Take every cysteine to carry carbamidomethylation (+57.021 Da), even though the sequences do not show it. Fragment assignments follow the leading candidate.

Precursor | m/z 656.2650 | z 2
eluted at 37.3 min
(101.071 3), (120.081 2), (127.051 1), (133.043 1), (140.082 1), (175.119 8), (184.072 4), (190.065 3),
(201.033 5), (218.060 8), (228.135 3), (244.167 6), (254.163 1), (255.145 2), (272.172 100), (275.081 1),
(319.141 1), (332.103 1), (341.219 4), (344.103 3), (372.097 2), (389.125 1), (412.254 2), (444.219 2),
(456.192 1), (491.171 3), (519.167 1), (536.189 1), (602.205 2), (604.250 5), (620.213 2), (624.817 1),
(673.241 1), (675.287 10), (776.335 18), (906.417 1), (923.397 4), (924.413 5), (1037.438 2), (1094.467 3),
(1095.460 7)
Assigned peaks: 175.119 = y_1, 272.172 = y_2, 444.219 = y_4, 604.250 = y_5, 675.287 = y_6, 776.335 = y_7, 923.397 = y_8, 1037.438 = y_9, 1094.467 = y_10, 218.060 = b_2, 275.081 = b_3, 389.125 = b_4, 536.189 = b_5, 254.163 = y_2-H2O, 255.145 = y_2-NH3, 372.097 = b_4-NH3, 519.167 = b_5-NH3, 620.213 = b_6-NH3, 190.065 = a_2, 319.141 = internal-GNF, 332.103 = internal-CGN, 120.081 = immonium F, 133.043 = immonium C(cam)
ID: GCGNFTACGDPR
Posterior probability: 0.99
Mods: only the fixed ones; Chemical formula: C51H78N18O19S2; Calculated mass: 1310.5132 Da; Share of listed intensity explained: 77%; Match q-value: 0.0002; Precursor neutral mass: 1310.515 Da; Residues whose order the peaks leave open: G1-C2, G9-D10

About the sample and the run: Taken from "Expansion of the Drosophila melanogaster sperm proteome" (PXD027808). Sample origin: Drosophila melanogaster. Sample details: strain: w1118; material: sperm from seminal vesicles; time: 7 days old; medium: cornmeal medium. The digestion used trypsin. Acquisition instrument: Q Exactive.